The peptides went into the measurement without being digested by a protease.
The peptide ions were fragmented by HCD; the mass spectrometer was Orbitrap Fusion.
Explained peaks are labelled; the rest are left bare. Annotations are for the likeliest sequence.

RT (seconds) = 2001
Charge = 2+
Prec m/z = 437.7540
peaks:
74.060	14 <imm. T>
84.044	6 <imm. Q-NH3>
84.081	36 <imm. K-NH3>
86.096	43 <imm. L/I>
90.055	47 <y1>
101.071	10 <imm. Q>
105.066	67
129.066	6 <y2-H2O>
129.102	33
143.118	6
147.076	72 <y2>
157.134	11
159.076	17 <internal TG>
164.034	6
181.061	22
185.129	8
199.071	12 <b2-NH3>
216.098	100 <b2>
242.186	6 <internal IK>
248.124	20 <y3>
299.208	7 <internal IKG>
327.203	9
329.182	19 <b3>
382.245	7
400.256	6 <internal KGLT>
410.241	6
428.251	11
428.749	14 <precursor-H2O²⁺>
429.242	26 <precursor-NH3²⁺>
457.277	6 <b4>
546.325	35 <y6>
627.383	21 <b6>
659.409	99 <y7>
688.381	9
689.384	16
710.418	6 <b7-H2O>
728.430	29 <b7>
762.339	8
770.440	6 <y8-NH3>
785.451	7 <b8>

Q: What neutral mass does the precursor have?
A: 873.493 Da = 2 × (m/z − 1.00728).

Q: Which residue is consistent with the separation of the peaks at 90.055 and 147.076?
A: The spacing of 57.021 matches glycine (G), whose residue mass is 57.021.

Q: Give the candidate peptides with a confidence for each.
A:
1. SQIKGLTGA (very high, 99%)

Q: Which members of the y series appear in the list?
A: y1, y2, y3, y6 and y7.

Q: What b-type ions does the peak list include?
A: b2, b3, b4, b6, b7 and b8.

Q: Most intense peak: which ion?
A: The signal at m/z 216.098 corresponds to b2, namely the first 2 residues (SQ), charge 1+.